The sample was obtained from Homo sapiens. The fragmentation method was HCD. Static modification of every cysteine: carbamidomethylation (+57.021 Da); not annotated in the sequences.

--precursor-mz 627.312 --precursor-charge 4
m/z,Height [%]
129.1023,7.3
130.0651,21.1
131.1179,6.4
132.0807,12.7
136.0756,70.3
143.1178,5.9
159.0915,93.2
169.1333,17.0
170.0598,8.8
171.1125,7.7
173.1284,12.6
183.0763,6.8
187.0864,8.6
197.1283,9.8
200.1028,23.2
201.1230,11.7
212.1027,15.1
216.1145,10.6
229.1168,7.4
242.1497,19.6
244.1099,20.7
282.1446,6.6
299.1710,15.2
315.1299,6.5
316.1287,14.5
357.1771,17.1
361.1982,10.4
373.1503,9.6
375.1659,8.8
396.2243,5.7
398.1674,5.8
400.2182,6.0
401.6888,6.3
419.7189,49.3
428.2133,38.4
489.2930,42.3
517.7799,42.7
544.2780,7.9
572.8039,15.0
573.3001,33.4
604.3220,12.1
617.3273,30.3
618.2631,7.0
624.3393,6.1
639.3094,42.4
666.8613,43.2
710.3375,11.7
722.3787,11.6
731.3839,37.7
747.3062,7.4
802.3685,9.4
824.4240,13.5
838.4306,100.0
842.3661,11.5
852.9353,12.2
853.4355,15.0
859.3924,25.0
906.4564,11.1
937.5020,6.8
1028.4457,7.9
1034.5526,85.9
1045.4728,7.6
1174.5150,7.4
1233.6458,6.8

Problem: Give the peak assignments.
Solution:
mz,ion
129.1023,y1-H2O
136.0756,immonium Y
143.1178,int(VA-CO)
159.0915,immonium W
169.1333,int(PV-CO)
171.1125,int(VA)
197.1283,int(PV)
200.1028,int(AQ)
201.1230,int(EV-CO)
212.1027,int(PN)
216.1145,int(GW-CO)
229.1168,int(EV)
242.1497,b2
244.1099,int(GW)
299.1710,int(VAQ)
315.1299,int(QDA)
316.1287,int(WE)
357.1771,b3
373.1503,int(GWE)
375.1659,int(PNY)
396.2243,int(VAQP)
398.1674,int(DAPN)
400.2182,a4
419.7189,y6++
428.2133,b4
489.2930,y3
517.7799,y8++
572.8039,y9-H2O++
573.3001,y9-NH3++
604.3220,y4
617.3273,y10++
618.2631,int(PNYGW)
639.3094,b6
666.8613,y11++
722.3787,y12-H2O++
731.3839,y12++
747.3062,int(PNYGWE)
802.3685,b7
824.4240,y13++
838.4306,y6
842.3661,b8-NH3
852.9353,y14++
853.4355,y14++ iso1
859.3924,b8
937.5020,y7
1028.4457,b9-NH3
1034.5526,y8
1045.4728,b9
1174.5150,b10
1233.6458,y10

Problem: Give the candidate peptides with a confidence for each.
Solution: IQDAPNYGWEVAQPVPHDWRK
Confidence in the match: 99%

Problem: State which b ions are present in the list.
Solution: b2, b3, b4, b6, b7, b8, b9 and b10.